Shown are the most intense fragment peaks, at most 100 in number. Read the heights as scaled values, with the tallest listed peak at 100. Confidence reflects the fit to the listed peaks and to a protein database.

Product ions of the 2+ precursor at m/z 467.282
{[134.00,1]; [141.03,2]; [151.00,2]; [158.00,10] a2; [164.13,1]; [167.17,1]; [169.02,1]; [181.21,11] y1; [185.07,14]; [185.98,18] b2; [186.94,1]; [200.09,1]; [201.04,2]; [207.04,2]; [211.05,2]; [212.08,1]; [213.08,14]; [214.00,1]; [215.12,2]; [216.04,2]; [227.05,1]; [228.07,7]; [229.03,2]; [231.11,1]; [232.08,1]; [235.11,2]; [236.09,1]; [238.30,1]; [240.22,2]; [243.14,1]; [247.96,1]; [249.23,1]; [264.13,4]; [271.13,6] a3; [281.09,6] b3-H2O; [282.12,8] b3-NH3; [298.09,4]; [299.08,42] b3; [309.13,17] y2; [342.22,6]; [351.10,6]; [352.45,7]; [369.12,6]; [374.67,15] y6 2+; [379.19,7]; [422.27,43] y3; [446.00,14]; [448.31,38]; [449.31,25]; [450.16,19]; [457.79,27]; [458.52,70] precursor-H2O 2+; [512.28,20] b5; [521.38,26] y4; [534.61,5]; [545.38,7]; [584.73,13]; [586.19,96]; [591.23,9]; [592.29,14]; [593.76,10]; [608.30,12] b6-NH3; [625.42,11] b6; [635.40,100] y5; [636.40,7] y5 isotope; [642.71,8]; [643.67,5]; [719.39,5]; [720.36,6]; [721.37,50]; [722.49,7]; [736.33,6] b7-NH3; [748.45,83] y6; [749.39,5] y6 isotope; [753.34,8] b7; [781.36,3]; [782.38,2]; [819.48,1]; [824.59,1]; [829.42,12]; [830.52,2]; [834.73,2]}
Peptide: NALNVLQR(+6) [99%]
Calculated monoisotopic mass: 932.5499 Da
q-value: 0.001
Protein match: Exocyst complex component 2 (EXOC2, Q96KP1)
Residues: 272-279
Neutral mass: 932.549 Da

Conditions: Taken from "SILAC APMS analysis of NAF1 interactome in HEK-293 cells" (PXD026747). The sample analysed here came from Homo sapiens. The sample: strain: Flp-In T-REx 293; material: cells; time: 3 h induction. The protease used was trypsin. Measurements were performed with LTQ Orbitrap Elite as the instrument. The fragment scans are low resolution (about ±0.5 m/z).